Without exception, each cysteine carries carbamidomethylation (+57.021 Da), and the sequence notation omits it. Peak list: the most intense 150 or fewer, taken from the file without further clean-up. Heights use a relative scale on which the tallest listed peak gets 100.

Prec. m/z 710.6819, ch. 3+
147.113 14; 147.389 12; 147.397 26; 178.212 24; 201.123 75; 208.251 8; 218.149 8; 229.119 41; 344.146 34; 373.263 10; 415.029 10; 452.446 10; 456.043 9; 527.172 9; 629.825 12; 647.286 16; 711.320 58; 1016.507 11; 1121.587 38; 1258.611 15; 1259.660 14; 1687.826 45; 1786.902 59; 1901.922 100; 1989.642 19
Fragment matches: 1901.922 = y19 | 201.123 = a2 | 1786.902 = y18 | 1687.826 = y17 | 229.119 = b2 | 1121.587 = y12 | 344.146 = b3 | 147.113 = y1 | 629.825 = y13²⁺ | 218.149 = y2
Candidate: VEDVTEQAHGAVTSNSSSLAK
Match confidence: 0.90
Could also be: nothing close
Modifications: none
Calculated mass: 2129.0237 Da
Precursor mass error: +0.1 ppm
Intensity explained: 63%
Bonds covered: 7 of 20
Protein: LIM domain-containing protein jub (LOC113493261, A0A7E5VF89)
Taxon: Trichoplusia ni
Measured neutral mass: 2129.024 Da

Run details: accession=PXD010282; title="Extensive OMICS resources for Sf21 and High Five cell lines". The study's record names Spodoptera frugiperda and Trichoplusia ni. Protease: trypsin. The peak lists were processed by MaxQuant, which moves fragments of known charge to their 1+ m/z.